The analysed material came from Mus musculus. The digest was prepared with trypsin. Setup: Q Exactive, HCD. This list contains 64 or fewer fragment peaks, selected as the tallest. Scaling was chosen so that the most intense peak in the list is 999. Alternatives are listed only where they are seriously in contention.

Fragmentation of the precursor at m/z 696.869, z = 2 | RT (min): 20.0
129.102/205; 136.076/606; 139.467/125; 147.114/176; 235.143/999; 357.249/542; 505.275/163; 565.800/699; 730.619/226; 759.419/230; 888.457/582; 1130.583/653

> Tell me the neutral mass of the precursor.
1391.723 Da. Working: subtract the proton mass 1.00728 from the m/z, then multiply by 2.

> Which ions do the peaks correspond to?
{"147.114": "y1", "357.249": "y3", "759.419": "y6", "888.457": "y7", "1130.583": "y8", "565.800": "y8^2", "505.275": "b3", "129.102": "y1-18", "235.143": "a2", "136.076": "Y immonium"}

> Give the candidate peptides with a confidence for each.
#1 YVK[GG]ENC[Carbamidomethyl]KPLK (99%)

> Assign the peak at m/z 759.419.
Identity of m/z 759.419: y6 - the last 6 residues (NCKPLK), charge 1+.

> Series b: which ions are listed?
b3.